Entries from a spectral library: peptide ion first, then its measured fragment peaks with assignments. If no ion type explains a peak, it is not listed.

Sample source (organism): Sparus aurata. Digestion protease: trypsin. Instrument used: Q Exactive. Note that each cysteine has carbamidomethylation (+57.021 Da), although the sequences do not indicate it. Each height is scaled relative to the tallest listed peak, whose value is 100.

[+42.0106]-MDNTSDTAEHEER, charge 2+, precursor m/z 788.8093
146.06 23 (a1); 174.06 36 (b1); 175.12 32 (y1); 304.16 31 (y2); 433.20 29 (y3); 504.18 31 (b4); 570.26 61 (y4); 699.30 38 (y5); 770.34 19 (y6); 871.39 52 (y7);
986.42 47 (y8); 1073.45 100 (y9); 1174.51 19 (y10)
Est. probability: 0.99

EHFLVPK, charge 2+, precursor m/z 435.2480
70.07 47 (imm. P); 72.08 100 (imm. V); 84.05 32 (imm. E-H2O); 84.08 33 (imm. K-NH3); 86.10 86 (imm. L/I); 102.06 23 (a1); 110.07 17 (imm. H); 120.08 23 (imm. F); 129.10 29 (y1-H2O); 130.09 24 (y1-NH3);
147.11 17 (y1); 226.16 11 (y2-H2O); 244.17 38 (y2); 249.10 14 (b2-H2O); 261.16 7 (int FL); 267.11 13 (b2); 396.17 20 (b3-H2O); 414.18 9 (b3); 527.26 8 (b4)
Est. probability: 0.95